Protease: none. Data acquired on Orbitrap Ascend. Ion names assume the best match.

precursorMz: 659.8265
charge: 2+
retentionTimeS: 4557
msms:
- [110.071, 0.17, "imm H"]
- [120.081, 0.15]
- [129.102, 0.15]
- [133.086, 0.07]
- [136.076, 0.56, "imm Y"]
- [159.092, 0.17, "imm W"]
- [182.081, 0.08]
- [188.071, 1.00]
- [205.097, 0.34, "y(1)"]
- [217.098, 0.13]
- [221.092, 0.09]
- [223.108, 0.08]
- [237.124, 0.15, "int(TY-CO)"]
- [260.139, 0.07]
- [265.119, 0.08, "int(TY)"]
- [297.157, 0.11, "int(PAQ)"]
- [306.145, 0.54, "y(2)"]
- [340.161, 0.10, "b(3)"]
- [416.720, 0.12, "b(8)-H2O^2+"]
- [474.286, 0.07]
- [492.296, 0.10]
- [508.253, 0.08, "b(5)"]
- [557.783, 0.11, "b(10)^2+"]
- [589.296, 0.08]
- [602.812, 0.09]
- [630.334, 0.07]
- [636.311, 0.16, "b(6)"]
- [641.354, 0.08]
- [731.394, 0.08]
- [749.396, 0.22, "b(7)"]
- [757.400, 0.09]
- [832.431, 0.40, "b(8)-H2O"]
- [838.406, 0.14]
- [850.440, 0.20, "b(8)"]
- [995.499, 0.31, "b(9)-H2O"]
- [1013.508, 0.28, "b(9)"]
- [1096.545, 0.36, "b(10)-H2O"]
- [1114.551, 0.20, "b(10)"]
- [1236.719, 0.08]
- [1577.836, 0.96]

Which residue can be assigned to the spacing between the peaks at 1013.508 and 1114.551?
For a gap of 101.043, the match is threonine (T), with residue mass 101.048.

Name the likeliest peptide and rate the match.
TTHPAQLTYTW [99%]

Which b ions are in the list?
b3, b5, b6, b7, b8, b9 and b10.

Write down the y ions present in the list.
y1 and y2.

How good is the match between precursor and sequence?
The calculated m/z equals 659.8250; accordingly, the error equals +2.3 ppm.